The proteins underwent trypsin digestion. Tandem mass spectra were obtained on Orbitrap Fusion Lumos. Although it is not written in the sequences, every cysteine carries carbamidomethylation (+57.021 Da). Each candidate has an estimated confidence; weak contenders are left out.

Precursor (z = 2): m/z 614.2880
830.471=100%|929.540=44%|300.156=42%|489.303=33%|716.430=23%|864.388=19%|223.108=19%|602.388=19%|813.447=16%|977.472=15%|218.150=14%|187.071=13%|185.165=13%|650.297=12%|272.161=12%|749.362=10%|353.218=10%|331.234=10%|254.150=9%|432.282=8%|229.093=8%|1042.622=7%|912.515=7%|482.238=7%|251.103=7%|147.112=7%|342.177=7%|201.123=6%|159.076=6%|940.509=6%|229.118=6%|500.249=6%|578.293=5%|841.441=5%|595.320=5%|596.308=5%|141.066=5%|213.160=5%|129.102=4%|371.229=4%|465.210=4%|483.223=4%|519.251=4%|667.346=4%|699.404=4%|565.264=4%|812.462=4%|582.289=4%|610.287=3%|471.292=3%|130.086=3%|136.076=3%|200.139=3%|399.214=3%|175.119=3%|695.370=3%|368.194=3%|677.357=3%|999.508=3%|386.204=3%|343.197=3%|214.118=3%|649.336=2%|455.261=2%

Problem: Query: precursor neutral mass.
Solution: 1226.561 Da, which is the difference m/z − 1.00728 multiplied by 2.

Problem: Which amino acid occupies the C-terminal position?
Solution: R, that is, arginine.

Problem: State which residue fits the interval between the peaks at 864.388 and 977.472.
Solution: Peak-to-peak difference 113.084; matches leucine or isoleucine (L/I), residue mass 113.084.

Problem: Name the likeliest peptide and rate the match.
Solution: SYLDVMEQSR (99%)

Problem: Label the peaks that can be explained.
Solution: 864.388 = y7; 223.108 = a2; 977.472 = y8; 650.297 = y5; 749.362 = y6; 251.103 = b2; 519.251 = y4; 136.076 = imm Y; 175.119 = y1
Further peaks fit a co-eluting peptide: ADLVNNLGTIAK (2+, m/z 614.85): 147.112 = y1; 187.071 = b2; 218.150 = y2; 300.156 = b3; 331.234 = y3; 432.282 = y4; 489.303 = y5; 602.388 = y6; 716.430 = y7; 830.471 = y8; 929.540 = y9; 1042.622 = y10